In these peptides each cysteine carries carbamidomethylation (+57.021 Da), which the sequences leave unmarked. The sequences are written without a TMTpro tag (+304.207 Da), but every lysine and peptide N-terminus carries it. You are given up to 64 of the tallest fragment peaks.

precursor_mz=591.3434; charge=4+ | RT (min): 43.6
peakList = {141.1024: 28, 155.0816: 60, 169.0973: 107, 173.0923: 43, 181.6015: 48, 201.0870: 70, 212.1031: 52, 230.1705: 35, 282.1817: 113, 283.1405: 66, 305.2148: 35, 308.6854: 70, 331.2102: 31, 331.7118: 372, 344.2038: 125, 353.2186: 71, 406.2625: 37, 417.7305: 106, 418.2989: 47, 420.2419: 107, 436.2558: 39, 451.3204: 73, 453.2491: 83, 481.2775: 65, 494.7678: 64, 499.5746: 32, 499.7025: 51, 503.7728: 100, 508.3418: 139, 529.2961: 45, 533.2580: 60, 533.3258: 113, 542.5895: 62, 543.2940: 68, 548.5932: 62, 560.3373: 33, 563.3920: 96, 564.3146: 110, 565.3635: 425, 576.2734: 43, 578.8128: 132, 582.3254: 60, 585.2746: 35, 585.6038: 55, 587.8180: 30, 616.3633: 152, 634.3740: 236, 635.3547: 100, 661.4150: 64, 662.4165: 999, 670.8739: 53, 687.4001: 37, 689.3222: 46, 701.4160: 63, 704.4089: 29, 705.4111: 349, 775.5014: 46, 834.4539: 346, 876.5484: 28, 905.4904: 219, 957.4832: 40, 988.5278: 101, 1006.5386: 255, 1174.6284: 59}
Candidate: DITAEATPALAQTLPGGK
Conf.: very strong
Runners-up: -
PTMs: only the fixed ones; Elemental formula: C92[13C]14H178N22[15N]4O33; Precursor mass error: +1.9 ppm; Species: Mus musculus; Neutral mass: 2361.344 Da
Assigned peaks: y1 at 451.3204; y2 at 508.3418; y3 at 565.3635; y4 at 662.4165; y4^2 at 331.7118; y5 at 775.5014; y6 at 876.5484; b1 at 420.2419; b2 at 533.3258; b3 at 634.3740; b4 at 705.4111; b5 at 834.4539; b6 at 905.4904; b7 at 1006.5386; b9 at 1174.6284; b3-18 at 616.3633; b4-18 at 687.4001; b7-18 at 988.5278; internal-PA-28 at 141.1024; internal-PG at 155.0816; internal-PA at 169.0973; internal-TA at 173.0923; internal-AE at 201.0870; internal-PGG at 212.1031; internal-PAL at 282.1817; internal-PALA at 353.2186; internal-PALAQ at 481.2775; internal-PALAQT at 582.3254; intact tag at 305.2148

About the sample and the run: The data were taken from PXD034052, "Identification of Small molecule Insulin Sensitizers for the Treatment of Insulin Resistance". Sample source (organism): Mus musculus. Sample conditions: multiplex: pooled TMTpro-16plex channels of mixed experimental conditions. Digestion: trypsin. Acquired on Orbitrap Eclipse with HCD.